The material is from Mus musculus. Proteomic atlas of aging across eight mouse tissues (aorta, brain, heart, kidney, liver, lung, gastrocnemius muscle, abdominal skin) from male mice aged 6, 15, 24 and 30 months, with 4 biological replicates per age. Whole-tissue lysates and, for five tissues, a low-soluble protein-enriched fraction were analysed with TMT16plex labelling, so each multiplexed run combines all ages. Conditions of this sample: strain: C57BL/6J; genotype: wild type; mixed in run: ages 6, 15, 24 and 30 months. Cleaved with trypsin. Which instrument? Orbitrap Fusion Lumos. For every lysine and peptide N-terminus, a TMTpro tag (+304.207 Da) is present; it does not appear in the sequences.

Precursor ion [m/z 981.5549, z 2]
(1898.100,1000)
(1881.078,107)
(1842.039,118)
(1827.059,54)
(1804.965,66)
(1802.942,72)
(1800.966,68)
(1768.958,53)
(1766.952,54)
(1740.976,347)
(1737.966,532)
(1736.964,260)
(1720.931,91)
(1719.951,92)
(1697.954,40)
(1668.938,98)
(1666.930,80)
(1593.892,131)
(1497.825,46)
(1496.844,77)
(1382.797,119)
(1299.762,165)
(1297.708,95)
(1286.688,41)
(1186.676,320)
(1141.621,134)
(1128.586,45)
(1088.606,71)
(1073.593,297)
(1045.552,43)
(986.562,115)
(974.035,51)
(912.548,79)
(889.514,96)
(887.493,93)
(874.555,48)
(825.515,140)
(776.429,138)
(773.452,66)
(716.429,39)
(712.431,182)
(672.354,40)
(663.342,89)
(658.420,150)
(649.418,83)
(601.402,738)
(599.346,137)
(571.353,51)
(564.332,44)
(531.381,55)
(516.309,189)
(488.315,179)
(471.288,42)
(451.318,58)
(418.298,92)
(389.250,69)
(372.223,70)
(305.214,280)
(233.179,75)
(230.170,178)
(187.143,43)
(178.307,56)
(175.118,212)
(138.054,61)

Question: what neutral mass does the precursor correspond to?
Taking the proton mass 1.00728 off the m/z and then multiplying by 2 gives 1961.095 Da.

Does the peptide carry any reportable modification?
Yes, namely oxidation on M3.

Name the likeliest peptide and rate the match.
PNM[+15.9949]IISVNGDLVTIR
ID confidence: almost certain, 98%

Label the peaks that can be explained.
y1 at 175.12; intact tag at 305.21; y3-NH3 at 372.22; y3 at 389.25; y4-NH3 at 471.29; y4 at 488.32; b2 at 516.31; b3-CH4SO at 599.35; y5 at 601.40; b3 at 663.34; b4-CH4SO at 712.43; y6 at 716.43; y7 at 773.45; b4 at 776.43; b5-CH4SO at 825.52; y8 at 887.49; b5 at 889.51; b6-CH4SO at 912.55; y9 at 986.56; y10 at 1073.59; y11 at 1186.68; b10-CH4SO at 1297.71; y12 at 1299.76; y13-CH4SO at 1382.80; y14-CH4SO at 1496.84

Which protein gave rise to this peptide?
Fatty acid-binding protein, adipocyte (Fabp4, P04117), residues 39 to 53.

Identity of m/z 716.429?
The ion at m/z 716.429 is y6, corresponding to the last 6 residues (DLVTIR), charge 1+.

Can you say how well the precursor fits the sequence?
Calculated m/z: 981.5543; error: +0.6 ppm.

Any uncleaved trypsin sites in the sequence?
The peptide contains none.